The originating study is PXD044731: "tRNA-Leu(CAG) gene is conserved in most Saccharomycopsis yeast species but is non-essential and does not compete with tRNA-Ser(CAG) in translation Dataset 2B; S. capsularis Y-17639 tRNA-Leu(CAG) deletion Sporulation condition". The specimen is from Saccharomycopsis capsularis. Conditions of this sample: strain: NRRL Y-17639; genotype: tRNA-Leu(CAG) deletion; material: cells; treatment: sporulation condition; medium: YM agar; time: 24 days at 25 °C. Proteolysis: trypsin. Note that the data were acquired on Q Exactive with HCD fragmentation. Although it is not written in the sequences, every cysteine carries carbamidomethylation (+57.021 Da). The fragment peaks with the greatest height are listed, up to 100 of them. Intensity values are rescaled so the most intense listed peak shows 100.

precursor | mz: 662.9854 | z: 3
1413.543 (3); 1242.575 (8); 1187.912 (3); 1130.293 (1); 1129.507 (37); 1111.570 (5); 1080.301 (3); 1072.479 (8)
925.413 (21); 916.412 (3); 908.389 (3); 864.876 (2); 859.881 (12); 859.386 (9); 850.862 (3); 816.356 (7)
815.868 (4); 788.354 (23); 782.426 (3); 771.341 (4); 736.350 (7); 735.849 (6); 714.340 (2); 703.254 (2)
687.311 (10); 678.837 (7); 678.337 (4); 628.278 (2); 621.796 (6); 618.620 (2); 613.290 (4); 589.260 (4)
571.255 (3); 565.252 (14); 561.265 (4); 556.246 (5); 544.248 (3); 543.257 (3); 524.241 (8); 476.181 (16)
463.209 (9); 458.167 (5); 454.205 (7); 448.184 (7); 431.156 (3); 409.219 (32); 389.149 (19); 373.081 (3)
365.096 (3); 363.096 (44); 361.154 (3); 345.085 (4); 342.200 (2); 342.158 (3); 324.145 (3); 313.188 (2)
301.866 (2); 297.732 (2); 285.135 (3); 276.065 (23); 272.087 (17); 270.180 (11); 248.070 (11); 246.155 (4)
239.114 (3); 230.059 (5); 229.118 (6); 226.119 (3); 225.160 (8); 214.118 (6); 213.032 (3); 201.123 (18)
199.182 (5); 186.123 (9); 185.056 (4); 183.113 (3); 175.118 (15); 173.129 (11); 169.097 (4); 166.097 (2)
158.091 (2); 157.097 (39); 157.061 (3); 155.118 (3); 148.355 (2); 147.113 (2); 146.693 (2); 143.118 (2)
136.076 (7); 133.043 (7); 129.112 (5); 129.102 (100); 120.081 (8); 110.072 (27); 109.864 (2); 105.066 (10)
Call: GVLSCDLIGFHTYDYAR (0.99)
Modified residues: only the fixed ones
Elemental formula: C89H131N23O27S
Share of listed intensity explained: 79%
Backbone bonds with an ion: 15 of 16
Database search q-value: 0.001
Neutral mass: 1985.934 Da
Specificity: one end was not made by the enzyme
Residues whose order the peaks leave open: G1-V2
Peaks accounted for: 175.12 -> y1, 246.16 -> y2, 409.22 -> y3, 524.24 -> y4, 687.31 -> y5, 788.35 -> y6, 925.41 -> y7, 463.21 -> y7 2+, 1072.48 -> y8, 1129.51 -> y9, 565.25 -> y9 2+, 1242.58 -> y10, 621.80 -> y10 2+, 678.34 -> y11 2+, 735.85 -> y12 2+, 815.87 -> y13 2+, 859.39 -> y14 2+, 157.10 -> b2, 270.18 -> b3, 158.09 -> y1-NH3, 908.39 -> y7-NH3, 454.21 -> y7-H2O 2+, 556.25 -> y9-H2O 2+, 613.29 -> y10-NH3 2+, 850.86 -> y14-NH3 2+, 129.10 -> a2, 173.13 -> LS-CO internal, 183.11 -> LS-H2O internal, 201.12 -> LS internal, 229.12 -> DL internal, 230.06 -> SC-H2O internal, 239.11 -> HT internal, 248.07 -> SC internal, 276.07 -> CD internal, 285.14 -> FH internal, 342.16 -> GFH internal, 342.20 -> DLI internal, 345.09 -> SCD-H2O internal, 361.15 -> LSC internal, 363.10 -> SCD internal, 389.15 -> CDL internal, 476.18 -> LSCD internal, 110.07 -> imm. H, 120.08 -> imm. F, 129.11 -> imm. R, 133.04 -> imm. C(cam), 136.08 -> imm. Y, 678.84 -> y11 2+ isotope, 736.35 -> y12 2+ isotope, 859.88 -> y14 2+ isotope